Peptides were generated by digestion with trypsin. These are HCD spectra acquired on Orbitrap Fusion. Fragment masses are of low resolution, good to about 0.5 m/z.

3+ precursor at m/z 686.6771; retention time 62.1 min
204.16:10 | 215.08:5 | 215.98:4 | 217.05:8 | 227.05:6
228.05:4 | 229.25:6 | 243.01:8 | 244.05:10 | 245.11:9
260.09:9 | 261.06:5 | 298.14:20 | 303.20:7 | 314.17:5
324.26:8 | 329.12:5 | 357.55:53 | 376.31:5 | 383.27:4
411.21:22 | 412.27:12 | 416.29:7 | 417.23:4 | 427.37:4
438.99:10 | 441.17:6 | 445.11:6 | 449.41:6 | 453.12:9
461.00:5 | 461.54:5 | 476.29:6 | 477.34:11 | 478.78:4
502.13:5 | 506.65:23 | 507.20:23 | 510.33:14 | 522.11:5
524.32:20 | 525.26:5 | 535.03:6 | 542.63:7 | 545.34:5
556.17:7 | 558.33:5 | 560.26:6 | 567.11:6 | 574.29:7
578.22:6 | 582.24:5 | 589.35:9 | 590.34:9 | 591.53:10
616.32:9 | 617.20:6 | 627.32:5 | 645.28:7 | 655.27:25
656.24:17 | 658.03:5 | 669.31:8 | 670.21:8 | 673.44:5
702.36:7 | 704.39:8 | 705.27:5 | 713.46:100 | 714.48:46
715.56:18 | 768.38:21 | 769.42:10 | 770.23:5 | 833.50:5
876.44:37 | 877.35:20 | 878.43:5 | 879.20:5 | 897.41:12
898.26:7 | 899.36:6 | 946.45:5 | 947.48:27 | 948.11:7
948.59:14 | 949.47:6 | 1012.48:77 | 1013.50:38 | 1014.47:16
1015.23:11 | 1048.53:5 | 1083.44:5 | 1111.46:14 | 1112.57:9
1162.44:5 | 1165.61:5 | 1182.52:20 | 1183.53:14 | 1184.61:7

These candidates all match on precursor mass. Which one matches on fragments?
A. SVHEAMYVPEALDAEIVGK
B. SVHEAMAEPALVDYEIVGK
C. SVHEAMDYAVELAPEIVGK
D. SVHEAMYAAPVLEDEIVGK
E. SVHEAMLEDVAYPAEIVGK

E = SVHEAMLEDVAYPAEIVGK. Matched b and y ions stand at 14 for A, 15 for B, 19 for C, 13 for D and 27 for E.

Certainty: confident, 99%
Annotated peaks:
204.16: y2
303.20: y3
416.29: y4
545.34: y5
616.32: y6
713.46: y7
357.55: y7++
876.44: y8
438.99: y8++
947.48: y9
702.36: y13++
324.26: b3
453.12: b4
655.27: b6
768.38: b7
897.41: b8
1012.48: b9
506.65: b9++
1111.46: b10
1182.52: b11
673.44: b12++
714.48: y7 M+1
769.42: b7 M+1
877.35: y8 M+1
898.26: b8 M+1
1013.50: b9 M+1
1112.57: b10 M+1
1183.53: b11 M+1